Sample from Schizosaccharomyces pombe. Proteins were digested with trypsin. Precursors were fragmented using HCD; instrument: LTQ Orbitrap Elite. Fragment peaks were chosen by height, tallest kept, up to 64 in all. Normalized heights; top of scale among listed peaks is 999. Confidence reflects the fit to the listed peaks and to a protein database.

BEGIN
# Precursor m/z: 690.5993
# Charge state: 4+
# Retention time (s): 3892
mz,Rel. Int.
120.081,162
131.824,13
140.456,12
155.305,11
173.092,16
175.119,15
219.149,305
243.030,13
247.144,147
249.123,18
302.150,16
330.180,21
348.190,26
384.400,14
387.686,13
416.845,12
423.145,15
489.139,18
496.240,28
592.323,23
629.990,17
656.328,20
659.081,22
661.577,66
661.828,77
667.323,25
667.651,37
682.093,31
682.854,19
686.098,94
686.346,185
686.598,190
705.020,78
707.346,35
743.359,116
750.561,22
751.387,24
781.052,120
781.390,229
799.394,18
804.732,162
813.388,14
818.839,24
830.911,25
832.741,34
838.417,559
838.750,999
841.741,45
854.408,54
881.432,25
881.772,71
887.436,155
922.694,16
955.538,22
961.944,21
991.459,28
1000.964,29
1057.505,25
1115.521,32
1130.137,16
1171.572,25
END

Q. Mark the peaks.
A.
- y1 +R, 175.119
- y5, 592.323
- y6 +D, 707.346
- y7 +F, 854.408
- y8 +H, 991.459
- y8^2+, 496.240
- y16^3+, 667.323
- y17^3+ +I, 705.020
- y18^3+ +D, 743.359
- y19^3+ +L, 781.052
- y20^3+ +A, 804.732
- y21^3+ +T, 838.417
- y22^3+ +F, 887.436
- b2 +VF, 247.144
- b3 +T, 348.190
- b21^3+, 813.388
- b3-H2O, 330.180
- a2, 219.149
- precursor-H2O^4+, 686.098
- precursor-NH3^4+, 686.346
- int TA, 173.092
- int FT, 249.123
- immonium F, 120.081
- y16^3+ iso1, 667.651
- precursor-NH3^4+ iso1, 686.598
- y19^3+ iso1, 781.390
- y21^3+ iso1, 838.750

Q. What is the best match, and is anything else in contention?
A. VFTALDIPRPYAFNYHFDNGVFR (prob. 0.99)

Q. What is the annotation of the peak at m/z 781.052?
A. The m/z 781.052 peak is y19^3+, meaning the last 19 residues (LDIPRPYAFNYHFDNGVFR), charge 3+.

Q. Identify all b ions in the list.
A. b2, b3 and b21.